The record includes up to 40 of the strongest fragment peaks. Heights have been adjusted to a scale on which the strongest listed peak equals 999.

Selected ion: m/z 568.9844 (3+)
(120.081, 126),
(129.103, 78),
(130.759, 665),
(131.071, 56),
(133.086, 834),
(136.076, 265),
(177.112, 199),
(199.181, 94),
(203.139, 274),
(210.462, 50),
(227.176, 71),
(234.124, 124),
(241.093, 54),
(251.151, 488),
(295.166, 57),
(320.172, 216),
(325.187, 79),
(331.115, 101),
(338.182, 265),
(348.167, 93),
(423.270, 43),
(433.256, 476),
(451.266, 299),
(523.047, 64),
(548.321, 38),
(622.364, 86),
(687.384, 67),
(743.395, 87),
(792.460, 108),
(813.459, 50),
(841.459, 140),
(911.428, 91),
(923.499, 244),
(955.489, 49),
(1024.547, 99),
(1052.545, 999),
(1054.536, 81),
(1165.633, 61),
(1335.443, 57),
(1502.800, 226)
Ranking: {"IHSLPPEGKLGIMELA": "90%"}
Modifications: none | Molecular formula: C77H129N19O22S | Share of listed intensity explained: 33% | Cleavages seen: 6 of 15 | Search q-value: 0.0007 | Taxon: Homo sapiens
Peak assignments:
ion	m/z
y2	203.14
b2	251.15
b3-H2O	320.17
b3	338.18
a4	423.27
b4-H2O	433.26
b4	451.27
b5	548.32
b13 2+	687.38
b14-NH3 2+	743.40
b14	1502.80

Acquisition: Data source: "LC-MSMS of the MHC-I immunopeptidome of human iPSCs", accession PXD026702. The sample derives from Homo sapiens. Sample details: strain: Fibro-iPSC; material: cells; treatment: untreated; extract: MHC class I immunoprecipitation (W6/32). No digest: the peptides were measured without adding a protease. The measurements were made on Q Exactive HF.